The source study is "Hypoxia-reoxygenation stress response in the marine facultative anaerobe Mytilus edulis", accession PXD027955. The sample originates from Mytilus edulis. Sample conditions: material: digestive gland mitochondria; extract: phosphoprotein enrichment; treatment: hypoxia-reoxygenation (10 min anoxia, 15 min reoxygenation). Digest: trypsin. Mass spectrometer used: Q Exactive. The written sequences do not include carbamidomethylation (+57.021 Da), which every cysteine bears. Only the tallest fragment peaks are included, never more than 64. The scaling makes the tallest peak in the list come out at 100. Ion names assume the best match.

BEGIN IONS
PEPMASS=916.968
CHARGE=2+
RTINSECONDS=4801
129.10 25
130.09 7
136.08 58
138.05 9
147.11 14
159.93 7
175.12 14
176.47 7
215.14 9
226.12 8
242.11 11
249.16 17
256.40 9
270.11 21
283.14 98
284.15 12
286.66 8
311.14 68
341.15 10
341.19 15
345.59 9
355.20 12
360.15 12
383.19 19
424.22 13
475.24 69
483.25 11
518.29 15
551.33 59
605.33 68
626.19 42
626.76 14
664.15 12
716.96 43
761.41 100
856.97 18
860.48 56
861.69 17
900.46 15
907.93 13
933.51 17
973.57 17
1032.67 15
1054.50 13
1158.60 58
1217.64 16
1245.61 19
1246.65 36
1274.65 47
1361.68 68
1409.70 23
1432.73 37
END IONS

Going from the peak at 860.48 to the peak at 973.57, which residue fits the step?
Spacing 113.09 -> leucine or isoleucine (L/I), residue mass 113.08.

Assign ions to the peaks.
147.11,y1 +K
518.29,y5
605.33,y6 +S
761.41,y8 +GV
860.48,y9 +V
973.57,y10 +L
1217.64,y12 +DE
1274.65,y13 +G
1361.68,y14 +S
1432.73,y15 +A
129.10,y1-H2O
130.09,y1-NH3
270.11,b3-H2O
383.19,b4-H2O
1054.50,b11-H2O

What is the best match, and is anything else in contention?
EGTLASGDELVGVSGQSVK (almost certain)

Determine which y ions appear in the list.
y1, y5, y6, y8, y9, y10, y12, y13, y14 and y15.

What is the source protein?
PRKCA-binding protein (MEDL_6599, A0A8S3Q4N6), residues 130 to 148.

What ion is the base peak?
The peak at m/z 761.41 is y8: the last 8 residues (GVSGQSVK), charge 1+.

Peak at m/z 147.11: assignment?
The ion observed at m/z 147.11 is y1. It represents the last residue (K), charge 1+.